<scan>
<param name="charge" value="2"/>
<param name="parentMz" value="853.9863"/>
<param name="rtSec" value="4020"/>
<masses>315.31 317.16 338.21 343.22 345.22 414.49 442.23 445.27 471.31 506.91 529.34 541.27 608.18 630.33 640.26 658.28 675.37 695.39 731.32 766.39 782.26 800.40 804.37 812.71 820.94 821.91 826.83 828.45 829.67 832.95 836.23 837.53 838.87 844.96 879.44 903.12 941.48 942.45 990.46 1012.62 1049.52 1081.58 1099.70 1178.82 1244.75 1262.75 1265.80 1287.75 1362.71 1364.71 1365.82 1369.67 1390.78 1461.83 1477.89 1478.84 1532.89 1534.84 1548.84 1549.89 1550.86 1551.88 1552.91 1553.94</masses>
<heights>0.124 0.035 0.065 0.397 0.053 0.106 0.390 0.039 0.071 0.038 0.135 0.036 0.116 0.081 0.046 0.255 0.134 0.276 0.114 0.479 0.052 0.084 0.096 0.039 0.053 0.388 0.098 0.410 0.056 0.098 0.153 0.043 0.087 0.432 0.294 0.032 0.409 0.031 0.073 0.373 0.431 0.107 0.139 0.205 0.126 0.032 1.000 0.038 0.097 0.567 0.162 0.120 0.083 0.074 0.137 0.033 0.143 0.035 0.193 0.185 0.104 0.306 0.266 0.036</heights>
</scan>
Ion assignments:
315.31: a1
317.16: y3
343.22: b1
442.23: b2
445.27: y4
471.31: b6++
506.91: b7++
529.34: b3
608.18: y5
630.33: a4
640.26: b4-H2O
658.28: b4
695.39: y6
766.39: y7
828.45: b5
844.96: parent-H2O++
879.44: y8
941.48: b6
942.45: b6 isotope
1012.62: b7
1049.52: y9
1081.58: b8-H2O
1099.70: b8
1244.75: b9-H2O
1262.75: b9
1265.80: y11
1364.71: y12
1365.82: y12 isotope
1390.78: b10
1461.83: b11
1532.89: b12
Candidates, best first:
1) [TMT6plex]-LVSEK[Acetyl]LASYQAAR (prob. 0.99)
Mods: a TMT 6/10/11-plex tag on the N-terminus and acetylation on K5; Theoretical neutral mass: 1705.9566 Da; Share of listed intensity explained: 67%; Bonds covered: 12 of 12; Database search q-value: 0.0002; From protein: Myc proto-oncogene protein (MYC, P01106); Residues: 159-171; Species: Homo sapiens; Measured neutral mass: 1705.958 Da; Order not shown by the fragments: none

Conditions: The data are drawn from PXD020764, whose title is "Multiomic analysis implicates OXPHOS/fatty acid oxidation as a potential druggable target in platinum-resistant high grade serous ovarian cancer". Organism: Homo sapiens. Sample details: material: cells; health: high grade serous ovarian cancer; extract: acetyl-lysine peptide enrichment (acetylome); multiplexed conditions: cell line pairs (platinum-sensitive and resistant), carboplatin 8 h, 24 h or vehicle, plus bridge channel. The enzyme used for digestion was trypsin. Instrument and fragmentation method: Orbitrap Fusion, CID. Expect fragment mass errors of up to 0.5 m/z.